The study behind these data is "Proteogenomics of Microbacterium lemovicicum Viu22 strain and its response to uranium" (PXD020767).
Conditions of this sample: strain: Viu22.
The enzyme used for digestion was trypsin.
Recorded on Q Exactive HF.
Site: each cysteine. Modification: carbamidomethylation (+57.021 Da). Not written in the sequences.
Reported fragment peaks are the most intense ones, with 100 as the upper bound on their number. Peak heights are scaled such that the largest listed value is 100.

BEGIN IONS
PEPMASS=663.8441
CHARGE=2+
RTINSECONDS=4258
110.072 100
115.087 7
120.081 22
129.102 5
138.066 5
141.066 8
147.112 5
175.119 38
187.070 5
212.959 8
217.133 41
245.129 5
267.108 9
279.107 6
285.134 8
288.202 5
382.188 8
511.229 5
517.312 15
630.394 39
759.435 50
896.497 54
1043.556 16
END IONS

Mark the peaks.
110.072 = immonium H | 896.497 = y7 | 759.435 = y6 | 217.133 = int(PF-CO) | 630.394 = y5 | 175.119 = y1 | 120.081 = immonium F | 1043.556 = y8 | 517.312 = y4 | 267.108 = int(HE) | 382.188 = int(PFH) | 285.134 = int(FH) | 288.202 = y2 | 187.070 = b2 | 511.229 = int(PFHE) | 245.129 = int(PF)

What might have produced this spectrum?
ADPFHELTQLR
Est. probability: 0.99

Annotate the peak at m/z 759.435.
The ion y6 gives the peak at m/z 759.435; it corresponds to the last 6 residues (ELTQLR), charge 1+.